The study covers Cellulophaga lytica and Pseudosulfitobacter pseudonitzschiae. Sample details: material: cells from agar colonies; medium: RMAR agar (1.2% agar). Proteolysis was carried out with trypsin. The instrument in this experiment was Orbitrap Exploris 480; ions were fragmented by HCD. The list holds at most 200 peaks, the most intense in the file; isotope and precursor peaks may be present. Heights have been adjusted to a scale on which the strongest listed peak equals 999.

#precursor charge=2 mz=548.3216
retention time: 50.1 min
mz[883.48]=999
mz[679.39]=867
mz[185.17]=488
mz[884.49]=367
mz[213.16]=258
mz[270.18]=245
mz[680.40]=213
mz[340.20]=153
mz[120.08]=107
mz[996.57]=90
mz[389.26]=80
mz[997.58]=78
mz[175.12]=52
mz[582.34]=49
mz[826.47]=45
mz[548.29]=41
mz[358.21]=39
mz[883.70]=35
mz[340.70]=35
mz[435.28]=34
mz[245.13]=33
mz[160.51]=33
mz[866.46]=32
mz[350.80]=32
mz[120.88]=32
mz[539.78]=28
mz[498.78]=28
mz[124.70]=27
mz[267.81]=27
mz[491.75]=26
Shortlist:
  VLGFPFIFR [99%]
Elemental formula: C57H82N12O10
Backbone bonds with an ion: 7 of 8
From protein: Malic protein NAD-binding protein (Celly_1875, F0RCK1)
Location: 320-328
Measured neutral mass: 1094.629 Da
Order not fixed by the main ion series: I7-F8
Explained peaks: 120.08 = immonium F; 175.12 = y(1); 185.17 = a(2); 213.16 = b(2); 245.13 = internal FP; 270.18 = b(3); 340.20 = y(5)²⁺; 358.21 = internal PFI; 435.28 = y(3); 498.78 = y(8)²⁺; 582.34 = y(4); 679.39 = y(5); 680.40 = y(5) isotope; 826.47 = y(6); 866.46 = y(7)-NH3; 883.48 = y(7); 884.49 = y(7) isotope; 996.57 = y(8); 997.58 = y(8) isotope